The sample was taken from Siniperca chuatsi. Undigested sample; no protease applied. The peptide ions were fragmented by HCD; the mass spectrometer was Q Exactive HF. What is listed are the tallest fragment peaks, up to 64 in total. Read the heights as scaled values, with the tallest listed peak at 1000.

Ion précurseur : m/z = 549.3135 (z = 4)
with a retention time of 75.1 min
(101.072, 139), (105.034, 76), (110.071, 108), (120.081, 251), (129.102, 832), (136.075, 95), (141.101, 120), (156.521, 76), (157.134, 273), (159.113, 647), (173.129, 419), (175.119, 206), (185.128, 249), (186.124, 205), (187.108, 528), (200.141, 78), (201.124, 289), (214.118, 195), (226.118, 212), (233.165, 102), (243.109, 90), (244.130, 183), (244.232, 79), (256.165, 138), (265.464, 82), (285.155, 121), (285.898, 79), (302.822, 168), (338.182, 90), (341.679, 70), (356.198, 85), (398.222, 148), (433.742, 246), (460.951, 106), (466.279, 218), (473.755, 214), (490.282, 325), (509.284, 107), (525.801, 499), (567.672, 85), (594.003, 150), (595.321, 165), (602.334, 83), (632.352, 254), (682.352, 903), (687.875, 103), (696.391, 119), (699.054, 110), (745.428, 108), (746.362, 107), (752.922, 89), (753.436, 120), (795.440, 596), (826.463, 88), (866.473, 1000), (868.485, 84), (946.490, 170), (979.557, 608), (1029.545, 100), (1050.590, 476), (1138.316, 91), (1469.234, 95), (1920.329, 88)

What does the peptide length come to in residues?
Number of residues: 19.

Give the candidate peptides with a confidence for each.
1) VSIDKFLQNVALALSEKYR 99%

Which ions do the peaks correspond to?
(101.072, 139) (imm(Q)), (105.034, 76) (?), (110.071, 108) (?), (120.081, 251) (imm(F)), (129.102, 832) (?), (136.075, 95) (imm(Y)), (141.101, 120) (?), (156.521, 76) (?), (157.134, 273) (int(AL-28)), (159.113, 647) (a2), (173.129, 419) (int(SI-28)), (175.119, 206) (y1), (185.128, 249) (int(AL)), (186.124, 205) (int(NV-28)), (187.108, 528) (b2), (200.141, 78) (?), (201.124, 289) (int(SI)), (214.118, 195) (int(NV)), (226.118, 212) (?), (233.165, 102) (?), (243.109, 90) (int(QN)), (244.130, 183) (int(DK)), (244.232, 79) (?), (256.165, 138) (int(ALA)), (265.464, 82) (?), (285.155, 121) (int(NVA)), (285.898, 79) (?), (302.822, 168) (?), (338.182, 90) (y2), (341.679, 70) (y5(2+)), (356.198, 85) (?), (398.222, 148) (y6(2+)), (433.742, 246) (y7(2+)), (460.951, 106) (?), (466.279, 218) (y3), (473.755, 214) (?), (490.282, 325) (y8(2+)), (509.284, 107) (?), (525.801, 499) (y9(2+)), (567.672, 85) (?), (594.003, 150) (y15(3+)), (595.321, 165) (y4), (602.334, 83) (?), (632.352, 254) (y11(2+)), (682.352, 903) (y5), (687.875, 103) (y12-17(2+)), (696.391, 119) (y12(2+)), (699.054, 110) (y18(3+)), (745.428, 108) (?), (746.362, 107) (?), (752.922, 89) (y13(2+)), (753.436, 120) (?), (795.440, 596) (y6), (826.463, 88) (y14(2+)), (866.473, 1000) (y7), (868.485, 84) (?), (946.490, 170) (?), (979.557, 608) (y8), (1029.545, 100) (?), (1050.590, 476) (y9), (1138.316, 91) (?), (1469.234, 95) (?), (1920.329, 88) (?)

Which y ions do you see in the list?
y1, y2, y3, y4, y5, y6, y7, y8, y9, y11, y12, y13, y14, y15 and y18.

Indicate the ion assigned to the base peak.
Ion: y7. m/z: 866.473. Corresponds to the last 7 residues (ALSEKYR), charge 1+.